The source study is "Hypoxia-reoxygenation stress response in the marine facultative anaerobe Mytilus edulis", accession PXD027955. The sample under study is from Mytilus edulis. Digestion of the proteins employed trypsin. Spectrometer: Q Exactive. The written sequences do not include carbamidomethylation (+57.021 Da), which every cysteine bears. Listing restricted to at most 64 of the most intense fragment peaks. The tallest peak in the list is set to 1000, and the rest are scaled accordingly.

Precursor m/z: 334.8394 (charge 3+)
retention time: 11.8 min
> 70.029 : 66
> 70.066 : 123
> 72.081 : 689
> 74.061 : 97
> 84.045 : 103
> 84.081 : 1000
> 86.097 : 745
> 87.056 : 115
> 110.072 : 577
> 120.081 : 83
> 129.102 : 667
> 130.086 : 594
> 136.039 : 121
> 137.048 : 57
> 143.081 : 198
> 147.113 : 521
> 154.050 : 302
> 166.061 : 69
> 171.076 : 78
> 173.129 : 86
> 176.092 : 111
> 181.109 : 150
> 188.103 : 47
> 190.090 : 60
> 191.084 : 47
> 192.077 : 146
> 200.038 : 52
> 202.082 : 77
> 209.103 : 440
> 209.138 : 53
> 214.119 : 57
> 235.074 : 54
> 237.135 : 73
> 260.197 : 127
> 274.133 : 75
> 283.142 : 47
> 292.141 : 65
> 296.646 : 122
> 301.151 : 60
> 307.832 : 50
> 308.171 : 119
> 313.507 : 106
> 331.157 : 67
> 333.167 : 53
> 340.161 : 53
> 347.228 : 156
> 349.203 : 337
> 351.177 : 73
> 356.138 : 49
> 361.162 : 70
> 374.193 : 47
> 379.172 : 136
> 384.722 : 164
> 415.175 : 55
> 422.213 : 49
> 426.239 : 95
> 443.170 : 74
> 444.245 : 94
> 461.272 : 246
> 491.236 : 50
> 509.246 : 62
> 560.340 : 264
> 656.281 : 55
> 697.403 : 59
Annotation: 72.081 [V immonium], 74.061 [y1^2], 84.081 [K-NH3 immonium], 86.097 [L/I immonium], 87.056 [N immonium], 110.072 [H immonium], 129.102 [y1-H2O], 130.086 [y1-NH3], 147.113 [y1], 171.076 [b2-CH4SO], 181.109 [int(AH-CO)], 202.082 [int(NS)], 209.103 [int(AH)], 209.138 [int(HV-CO)], 214.119 [int(VN)], 235.074 [b2], 237.135 [int(HV)], 260.197 [y2], 283.142 [int(VNS-H2O)], 301.151 [int(VNS)], 308.171 [int(AHV)], 313.507 [p-CH4SO^3], 347.228 [y3], 349.203 [y6^2], 351.177 [int(HVN)], 356.138 [int(M[Oxidation]AH)], 379.172 [b4-CH4SO], 384.722 [y7^2], 415.175 [a4], 422.213 [int(AHVN)], 443.170 [b4], 444.245 [y4-NH3], 461.272 [y4], 560.340 [y5], 656.281 [b6], 697.403 [y6]
Sequence: SM[Oxidation]AHVNSLK, probability 95%
PTMs: oxidation on M2
Molecular formula: C41H71N13O14S
Share of listed intensity explained: 77%
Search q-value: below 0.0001
Measured neutral mass: 1001.496 Da
Order taken from the database: S1-M2